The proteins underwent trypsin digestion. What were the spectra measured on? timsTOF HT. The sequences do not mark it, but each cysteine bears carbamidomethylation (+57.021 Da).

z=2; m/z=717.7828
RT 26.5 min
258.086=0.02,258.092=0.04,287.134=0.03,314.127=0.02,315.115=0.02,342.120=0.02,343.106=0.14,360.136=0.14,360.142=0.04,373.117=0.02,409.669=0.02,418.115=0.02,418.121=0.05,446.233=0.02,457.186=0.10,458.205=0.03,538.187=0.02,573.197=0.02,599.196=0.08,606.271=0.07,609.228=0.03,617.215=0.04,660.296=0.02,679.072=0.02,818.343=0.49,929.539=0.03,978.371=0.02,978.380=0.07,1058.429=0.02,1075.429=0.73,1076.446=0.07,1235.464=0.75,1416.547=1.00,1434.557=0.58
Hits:
- QACPCPDCEAAR, probability 99%
Monoisotopic mass: 1433.5486 Da
Precursor error: +1.7 ppm
Explained intensity: 71%
Bond coverage: 6 of 11
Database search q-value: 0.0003
Protein match: Uncharacterized protein (A0A6M4B7S3)
Interpreted peaks: y4 446.233, y5 +C 606.271, y7 +PD 818.343, y7(2+) 409.669, y8 +C 978.380, y9 +P 1075.429, y10 +C 1235.464, b3 +QAC 360.136, b4 +P 457.186, b5 +C 617.215, y10-H2O(2+) 609.228, b3-H2O 342.120, b3-NH3 343.106, b5-H2O 599.196, prec 1434.557, int. CP 258.092, int. CPD 373.117, int. CPC 418.121, int. PDCEA 573.197